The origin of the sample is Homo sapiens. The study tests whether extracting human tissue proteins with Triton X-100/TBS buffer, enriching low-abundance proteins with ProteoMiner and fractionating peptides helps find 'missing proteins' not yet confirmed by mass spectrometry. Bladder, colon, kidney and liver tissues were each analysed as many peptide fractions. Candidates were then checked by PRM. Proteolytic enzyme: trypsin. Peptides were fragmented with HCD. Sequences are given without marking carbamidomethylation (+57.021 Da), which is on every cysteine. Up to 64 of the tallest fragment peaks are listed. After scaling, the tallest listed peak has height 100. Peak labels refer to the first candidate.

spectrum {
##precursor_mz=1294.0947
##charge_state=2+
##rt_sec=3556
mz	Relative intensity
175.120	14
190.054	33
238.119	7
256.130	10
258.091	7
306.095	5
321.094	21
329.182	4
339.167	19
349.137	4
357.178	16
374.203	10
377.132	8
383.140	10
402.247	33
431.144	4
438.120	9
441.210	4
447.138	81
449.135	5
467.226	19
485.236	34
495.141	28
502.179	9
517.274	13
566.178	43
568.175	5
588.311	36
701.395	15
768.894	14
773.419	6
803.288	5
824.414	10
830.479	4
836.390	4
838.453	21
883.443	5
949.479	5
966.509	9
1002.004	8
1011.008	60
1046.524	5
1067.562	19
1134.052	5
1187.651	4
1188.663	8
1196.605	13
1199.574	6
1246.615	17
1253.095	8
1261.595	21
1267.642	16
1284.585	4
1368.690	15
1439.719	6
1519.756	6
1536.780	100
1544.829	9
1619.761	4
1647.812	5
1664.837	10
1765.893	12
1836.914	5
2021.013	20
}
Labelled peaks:
y1 +R	175.120
y3 +QV	402.247
y4 +D	517.274
y5 +A	588.311
y6 +I	701.395
y7 +H	838.453
y8 +Q	966.509
y9 +T	1067.562
y10 +E	1196.605
y11 +A	1267.642
y12 +T	1368.690
y13 +A	1439.719
y14 +P	1536.780
y14^2+	768.894
y15 +Q	1664.837
y16 +T	1765.893
y16^2+	883.443
y17 +A	1836.914
y19 +PS	2021.013
y19^2+	1011.008
y20^2+ +A	1046.524
y8-NH3	949.479
y14-NH3	1519.756
y15-NH3	1647.812
y15-NH3^2+	824.414
y19-H2O^2+	1002.004
internal APS-H2O	238.119
internal APS	256.130
internal PSAT	357.178
internal PSATQ	485.236
Assignment: MM(+15.99)CGAPSATQPATAETQHIADQVR - 70% / M(+15.99)MCGAPSATQPATAETQHIADQVR - 30%
Protein match: Cystatin-B (CSTB, P04080)
Position in protein: 1-24
Species: Homo sapiens
Observed mass: 2586.175 Da